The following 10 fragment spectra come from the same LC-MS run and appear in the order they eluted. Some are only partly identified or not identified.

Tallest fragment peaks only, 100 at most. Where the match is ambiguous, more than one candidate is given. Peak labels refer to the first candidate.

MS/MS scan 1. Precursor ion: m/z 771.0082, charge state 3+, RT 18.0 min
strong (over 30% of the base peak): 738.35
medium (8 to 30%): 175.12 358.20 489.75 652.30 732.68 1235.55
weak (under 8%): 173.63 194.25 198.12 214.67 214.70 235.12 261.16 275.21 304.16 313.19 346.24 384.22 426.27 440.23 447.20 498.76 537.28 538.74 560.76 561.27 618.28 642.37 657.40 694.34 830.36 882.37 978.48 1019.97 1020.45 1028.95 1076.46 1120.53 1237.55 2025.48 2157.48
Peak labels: 738.35 (parent-H3PO4^3), 652.30 (b6), 489.75 (y9-H3PO4^2), 175.12 (y1), 1235.55 (b11), 358.20 (y6^2), 538.74 (y9^2), 537.28 (b5), 618.28 (b11^2), 830.36 (y14^2), 978.48 (y9-H3PO4), 1076.46 (y9), 1120.53 (b10), 447.20 (int PDHP), 440.23 (b4), 1019.97 (b19-H3PO4^2), 561.27 (b10^2 13C), 560.76 (b10^2), 304.16 (y2), 882.37 (y7), 235.12 (int HP)
Match: DAPRPDHPPHDGHS(+79.97)PASRER (prob. 80%)

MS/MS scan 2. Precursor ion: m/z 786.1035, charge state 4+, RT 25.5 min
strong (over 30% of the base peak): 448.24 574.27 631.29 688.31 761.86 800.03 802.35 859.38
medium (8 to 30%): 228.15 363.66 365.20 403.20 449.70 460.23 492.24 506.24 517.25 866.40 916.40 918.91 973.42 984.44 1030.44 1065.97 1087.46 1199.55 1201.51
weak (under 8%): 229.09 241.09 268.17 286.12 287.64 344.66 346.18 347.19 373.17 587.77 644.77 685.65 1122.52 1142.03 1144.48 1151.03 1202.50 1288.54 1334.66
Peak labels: 448.24 (b4-H3PO4), 800.03 (y30^3), 688.31 (y10), 631.29 (y9), 574.27 (y8), 802.35 (y12), 859.38 (y13), 1199.55 (y30^2), 517.25 (y7), 1065.97 (y27^2), 916.40 (y14), 973.42 (y15), 460.23 (y6), 984.44 (y26^2), 918.91 (y25^2), 363.66 (b6-H2O^2), 1201.51 (y19), 1030.44 (y16), 228.15 (b2), 403.20 (y5), 365.20 (b3), 449.70 (b8^2), 506.24 (b9^2), 1087.46 (y17), 644.77 (y20^2), 1144.48 (y18), 587.77 (b10^2), 229.09 (int GGGG), 373.17 (y11^2), 344.66 (y10^2), 346.18 (y4), 685.65 (b19^3), 1288.54 (y20), 347.19 (b3-H2O), 287.64 (y8^2), 268.17 (int PGI)
Match: RAHT(+79.97)PTPGIYMGRPTHSGGGGGGGGGGGGGGGGGGR (prob. 90%) / RAHTPT(+79.97)PGIYMGRPTHSGGGGGGGGGGGGGGGGGGR (prob. 10%)
Formula: C123H194N49O45PS | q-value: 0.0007

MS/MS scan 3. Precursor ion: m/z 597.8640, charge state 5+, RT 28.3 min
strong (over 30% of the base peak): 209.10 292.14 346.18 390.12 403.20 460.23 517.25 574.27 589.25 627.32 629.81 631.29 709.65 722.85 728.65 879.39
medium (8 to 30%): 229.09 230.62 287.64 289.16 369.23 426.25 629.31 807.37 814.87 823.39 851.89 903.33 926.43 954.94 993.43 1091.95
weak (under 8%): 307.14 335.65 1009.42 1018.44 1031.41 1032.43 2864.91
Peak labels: 460.23 (y6), 403.20 (y5), 728.65 (b23^3), 517.25 (y7), 209.10 (b2), 574.27 (y8), 346.18 (y4), 709.65 (b22^3), 292.14 (b3-H3PO4), 390.12 (b3), 631.29 (y9), 289.16 (y3), 230.62 (y6^2), 229.09 (int GGGG), 287.64 (y8^2), 1018.44 (b9)
Match: AHT(+79.97)PTPGIYMGRPTHSGGGGGGGGGGGGGGGGGGR (prob. 90%)
Formula: C117H182N45O44PS | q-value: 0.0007

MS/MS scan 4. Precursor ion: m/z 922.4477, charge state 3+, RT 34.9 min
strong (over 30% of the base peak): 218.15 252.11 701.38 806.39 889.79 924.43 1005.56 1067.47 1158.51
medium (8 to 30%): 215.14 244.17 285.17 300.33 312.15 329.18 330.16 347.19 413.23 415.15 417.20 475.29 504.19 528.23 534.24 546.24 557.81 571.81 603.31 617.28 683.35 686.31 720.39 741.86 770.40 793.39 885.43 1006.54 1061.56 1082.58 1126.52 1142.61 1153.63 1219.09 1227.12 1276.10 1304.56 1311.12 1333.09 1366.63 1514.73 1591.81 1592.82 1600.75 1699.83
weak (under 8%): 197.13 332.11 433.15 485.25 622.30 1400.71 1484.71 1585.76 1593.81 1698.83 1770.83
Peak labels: 889.79 (parent-H3PO4^3), 701.38 (y6), 1067.47 (y9), 218.15 (y2), 215.14 (b2), 1082.58 (y10-H3PO4), 1153.63 (y11-H3PO4), 1227.12 (y23-H3PO4^2), 1061.56 (y20-H3PO4^2), 770.40 (y7-H3PO4), 793.39 (b15^2), 312.15 (b3-H2O), 475.29 (y4), 347.19 (y3), 1276.10 (y23^2), 617.28 (b6), 330.16 (b3), 1366.63 (y12), 528.23 (b5-H2O), 534.24 (y9^2), 329.18 (y3-H2O), 546.24 (b5), 1699.83 (b16 13C), 1514.73 (b14), 417.20 (b4), 686.31 (b7-H2O), 1698.83 (b16), 1585.76 (b15), 433.15 (int TDSE), 485.25 (y9-H3PO4^2), 332.11 (int DSE), 197.13 (b2-H2O)
Match: ITDSEASKPKDVQDAIAQS(+79.97)PEKEAK (prob. 99%)
Formula: C113H190N31O47P | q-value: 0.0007

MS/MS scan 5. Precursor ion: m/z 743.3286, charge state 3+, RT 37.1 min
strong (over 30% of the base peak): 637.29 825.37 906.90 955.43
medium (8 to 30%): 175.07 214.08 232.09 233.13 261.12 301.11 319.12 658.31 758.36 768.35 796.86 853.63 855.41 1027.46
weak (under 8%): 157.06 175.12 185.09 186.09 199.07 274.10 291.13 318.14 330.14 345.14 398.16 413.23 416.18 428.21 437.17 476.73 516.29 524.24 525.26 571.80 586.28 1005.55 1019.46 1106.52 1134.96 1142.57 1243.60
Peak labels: 955.43 (y20^2), 825.37 (y18^2), 906.90 (y19^2), 233.13 (int PY-CO), 796.86 (y17^2), 175.07 (b2), 214.08 (b3-H2O), 658.31 (y14^2), 1027.46 (y22^2), 768.35 (y16^2), 319.12 (b4), 301.11 (b4-H2O), 261.12 (int PY), 232.09 (b3), 157.06 (b2-H2O), 291.13 (a4), 318.14 (int PYG), 185.09 (int SP), 586.28 (y12^2), 416.18 (b5), 398.16 (b5-H2O)
Match: SSGSPYGGGYGSGGGSGGYGSR(+14.02)RF (prob. 20%) / SSGSPYGGGYGSGGGSGGYGSRR(+14.02)F (prob. 20%)

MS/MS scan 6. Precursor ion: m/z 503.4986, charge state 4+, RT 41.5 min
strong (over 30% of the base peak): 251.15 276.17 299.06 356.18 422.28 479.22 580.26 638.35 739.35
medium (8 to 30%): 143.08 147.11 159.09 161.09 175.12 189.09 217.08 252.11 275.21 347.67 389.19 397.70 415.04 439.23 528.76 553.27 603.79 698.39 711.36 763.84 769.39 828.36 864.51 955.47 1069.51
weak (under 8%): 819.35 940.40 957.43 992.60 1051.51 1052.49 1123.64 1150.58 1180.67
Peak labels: 356.18 (y5^2), 580.26 (y9^2), 479.22 (y7^2), 175.12 (y1), 528.76 (y8^2), 711.36 (y5), 828.36 (y13^2), 763.84 (y12^2), 347.67 (y5-NH3^2), 819.35 (y13-H2O^2), 940.40 (y7-NH3), 957.43 (y7)
Match: LLKEYGFCVMDNHRER as its M+1 isotope (prob. 90%)
Formula: C87H136N26O25S2 | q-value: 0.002

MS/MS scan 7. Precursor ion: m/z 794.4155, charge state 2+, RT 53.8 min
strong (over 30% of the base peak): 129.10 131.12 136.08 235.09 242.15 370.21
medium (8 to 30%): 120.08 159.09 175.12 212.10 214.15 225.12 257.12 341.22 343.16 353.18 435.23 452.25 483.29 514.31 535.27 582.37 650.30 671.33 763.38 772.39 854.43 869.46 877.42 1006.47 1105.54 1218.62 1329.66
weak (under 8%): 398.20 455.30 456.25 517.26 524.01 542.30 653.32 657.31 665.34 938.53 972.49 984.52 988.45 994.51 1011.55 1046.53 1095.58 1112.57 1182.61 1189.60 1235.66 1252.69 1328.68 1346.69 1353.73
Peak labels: 242.15 (b2), 370.21 (b3), 235.09 (y2), 225.12 (b2-NH3), 483.29 (b4), 1006.47 (y9), 650.30 (y6), 1105.54 (y10), 214.15 (a2), 353.18 (b3-NH3), 535.27 (y5), 257.12 (int QQ), 341.22 (int QLV), 877.42 (y8), 1218.62 (y11), 343.16 (int VEN), 763.38 (y7), 1329.66 (y12-NH3), 582.37 (b5), 455.30 (a4), 1346.69 (y12), 988.45 (y9-H2O), 456.25 (int LVEN), 665.34 (y12-NH3^2), 1252.69 (b11), 938.53 (b8), 517.26 (y5-H2O), 1328.68 (y12-H2O), 1353.73 (b12), 1235.66 (b11-NH3)
Match: LQQLVENIDKATTD (prob. 99%)
Formula: C67H114N18O26 | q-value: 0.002

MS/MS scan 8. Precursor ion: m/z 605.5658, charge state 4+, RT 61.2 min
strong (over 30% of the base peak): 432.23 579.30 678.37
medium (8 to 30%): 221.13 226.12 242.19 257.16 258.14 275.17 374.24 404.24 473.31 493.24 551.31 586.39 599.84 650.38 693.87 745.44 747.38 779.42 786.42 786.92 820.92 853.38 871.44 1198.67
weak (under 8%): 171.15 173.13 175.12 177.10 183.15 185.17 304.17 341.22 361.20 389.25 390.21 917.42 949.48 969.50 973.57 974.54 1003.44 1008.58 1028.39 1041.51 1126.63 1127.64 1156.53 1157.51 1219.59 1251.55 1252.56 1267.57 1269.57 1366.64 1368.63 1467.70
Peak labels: 579.30 (b5), 432.23 (b4), 678.37 (b6), 551.31 (a5), 473.31 (y4), 650.38 (a6), 871.44 (y15^2), 374.24 (y3), 258.14 (y2-NH3), 820.92 (y14^2), 275.17 (y2), 779.42 (b7), 747.38 (y13^2), 242.19 (int KI), 257.16 (y2-H2O), 853.38 (b15^2), 404.24 (a4), 586.39 (y5), 1041.51 (b9), 917.42 (b16^2), 390.21 (b7^2), 361.20 (b3), 1127.64 (y10 13C), 1126.63 (y10)
Match: RGFAFVTFDDHD(-18.01)TVDKIVVQK (prob. 30%) / RGFAFVTFDDHDTVD(-18.01)KIVVQK (prob. 30%) / RGFAFVTFDDHDT(-18.01)VDKIVVQK (prob. 20%) / RGFAFVTFDD(-18.01)HDTVDKIVVQK (prob. 5%)

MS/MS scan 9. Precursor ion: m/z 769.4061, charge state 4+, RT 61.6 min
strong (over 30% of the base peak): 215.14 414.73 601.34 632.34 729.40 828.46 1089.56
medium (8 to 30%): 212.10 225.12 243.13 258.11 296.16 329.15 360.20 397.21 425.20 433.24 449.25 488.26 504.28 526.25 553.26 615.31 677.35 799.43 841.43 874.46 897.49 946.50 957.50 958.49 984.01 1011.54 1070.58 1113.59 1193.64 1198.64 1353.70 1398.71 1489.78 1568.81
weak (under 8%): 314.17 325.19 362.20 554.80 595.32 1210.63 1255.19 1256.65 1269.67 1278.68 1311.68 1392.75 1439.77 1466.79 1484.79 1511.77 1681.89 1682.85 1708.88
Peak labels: 729.40 (y6), 1089.56 (b20^2), 601.34 (y5), 897.49 (y8), 488.26 (y4), 1193.64 (y21^2), 984.01 (b18^2), 449.25 (y8^2), 360.20 (y3), 595.32 (int PAQLQG), 554.80 (y10^2)
Match: SATNTTLPHMLMSQR(+14.02)VIAPNPAQLQGQR (prob. 30%)

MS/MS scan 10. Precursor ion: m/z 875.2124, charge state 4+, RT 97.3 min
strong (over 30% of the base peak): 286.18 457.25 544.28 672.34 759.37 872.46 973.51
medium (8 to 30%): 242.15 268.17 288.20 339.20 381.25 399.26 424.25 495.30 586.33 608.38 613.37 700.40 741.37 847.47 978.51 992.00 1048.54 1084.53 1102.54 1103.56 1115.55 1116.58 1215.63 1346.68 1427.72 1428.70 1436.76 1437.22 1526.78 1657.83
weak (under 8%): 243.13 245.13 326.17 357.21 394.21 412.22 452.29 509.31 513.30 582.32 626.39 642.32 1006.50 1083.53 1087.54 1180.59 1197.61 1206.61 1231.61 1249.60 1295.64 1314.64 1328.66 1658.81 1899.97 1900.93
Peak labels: none made
Match: unidentified

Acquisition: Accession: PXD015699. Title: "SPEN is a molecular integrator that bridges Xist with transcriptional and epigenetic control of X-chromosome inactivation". Sample source (organism): Mus musculus. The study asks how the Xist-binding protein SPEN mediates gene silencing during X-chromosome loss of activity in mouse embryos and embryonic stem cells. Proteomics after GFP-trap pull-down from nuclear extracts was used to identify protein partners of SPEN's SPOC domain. Experimental condition: material: nuclear extract; extract: GFP-trap immunoprecipitate. Enzymatic digestion was performed using trypsin. The mass spectrometer used was Q Exactive HF-X, with HCD as the fragmentation method.